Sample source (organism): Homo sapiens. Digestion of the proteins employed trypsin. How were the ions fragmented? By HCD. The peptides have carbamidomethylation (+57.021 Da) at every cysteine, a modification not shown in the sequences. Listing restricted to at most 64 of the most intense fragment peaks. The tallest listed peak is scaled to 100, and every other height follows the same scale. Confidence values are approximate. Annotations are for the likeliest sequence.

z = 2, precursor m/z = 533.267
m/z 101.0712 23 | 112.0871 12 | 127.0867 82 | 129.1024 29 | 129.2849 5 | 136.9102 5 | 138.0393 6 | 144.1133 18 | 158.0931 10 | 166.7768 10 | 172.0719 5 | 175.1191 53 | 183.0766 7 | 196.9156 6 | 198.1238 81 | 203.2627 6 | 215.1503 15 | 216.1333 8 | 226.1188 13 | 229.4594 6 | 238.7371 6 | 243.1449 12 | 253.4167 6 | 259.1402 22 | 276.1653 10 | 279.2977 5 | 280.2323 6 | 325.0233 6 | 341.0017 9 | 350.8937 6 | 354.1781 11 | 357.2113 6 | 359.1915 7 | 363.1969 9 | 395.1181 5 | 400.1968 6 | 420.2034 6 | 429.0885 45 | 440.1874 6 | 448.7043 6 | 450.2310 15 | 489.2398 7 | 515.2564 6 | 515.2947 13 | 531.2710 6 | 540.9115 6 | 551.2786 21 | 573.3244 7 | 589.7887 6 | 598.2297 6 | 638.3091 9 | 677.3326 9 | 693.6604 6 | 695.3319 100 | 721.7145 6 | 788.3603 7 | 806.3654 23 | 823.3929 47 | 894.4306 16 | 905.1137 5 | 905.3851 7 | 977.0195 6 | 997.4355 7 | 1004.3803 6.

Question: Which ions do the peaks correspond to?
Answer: 175.1191 (y(1)); 276.1653 (y(2)); 363.1969 (y(3)); 450.2310 (y(4)); 551.2786 (y(5)); 638.3091 (y(6)); 695.3319 (y(7)); 823.3929 (y(8)); 894.4306 (y(9)); 243.1449 (b(2)); 515.2564 (b(5)); 158.0931 (y(1)-NH3); 259.1402 (y(2)-NH3); 806.3654 (y(8)-NH3); 226.1188 (b(2)-NH3); 354.1781 (b(3)-NH3); 144.1133 (a(1)); 215.1503 (a(2)); 101.0712 (Imm-Q); 112.0871 (Imm-R-NH3)

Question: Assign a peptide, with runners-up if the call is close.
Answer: (carb)-KAQGSTSSTR
Match confidence: secure